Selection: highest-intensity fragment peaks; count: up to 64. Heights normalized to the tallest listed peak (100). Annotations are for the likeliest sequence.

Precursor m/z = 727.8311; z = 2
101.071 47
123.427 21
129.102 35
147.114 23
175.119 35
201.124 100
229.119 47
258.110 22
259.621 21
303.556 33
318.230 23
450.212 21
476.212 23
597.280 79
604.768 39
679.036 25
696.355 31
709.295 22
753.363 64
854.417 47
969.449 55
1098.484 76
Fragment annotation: [(175.119, "y1 +R"), (450.212, "y3 +TC[+71.0371]"), (597.280, "y4 +F"), (696.355, "y5 +V"), (753.363, "y6 +G"), (854.417, "y7 +T"), (969.449, "y8 +D"), (1098.484, "y9 +E"), (229.119, "b2 +DL"), (604.768, "y10-H2O++"), (201.124, "a2"), (258.110, "int. QE"), (101.071, "imm Q")]
Proposed peptide: DLQEDTGVFTC[+71.0371]R
Confidence: almost certain, 99%
Molecular formula: C60H95N17O23S; Calculated monoisotopic mass: 1453.6507 Da; Precursor error: -2.1 ppm; Intensity explained: 75%; Bond coverage: 9 of 11; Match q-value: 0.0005; Protein: Protein HP-20 homolog (Q2KIT0); Position in protein: 98-109; Species: Bos taurus; Residues whose order the peaks leave open: D1-L2, T10-C11

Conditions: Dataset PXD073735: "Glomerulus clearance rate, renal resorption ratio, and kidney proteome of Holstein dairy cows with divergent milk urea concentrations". The sample originates from Bos taurus. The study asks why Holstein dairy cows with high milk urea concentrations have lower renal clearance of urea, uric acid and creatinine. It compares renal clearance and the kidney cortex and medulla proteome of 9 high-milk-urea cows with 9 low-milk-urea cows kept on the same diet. Recorded for this sample: strain: German Holstein; material: kidney cortex and medulla; medium: total mixed ration, 15% crude protein. Cleavage enzyme: trypsin. What were the spectra measured on? Q Exactive HF.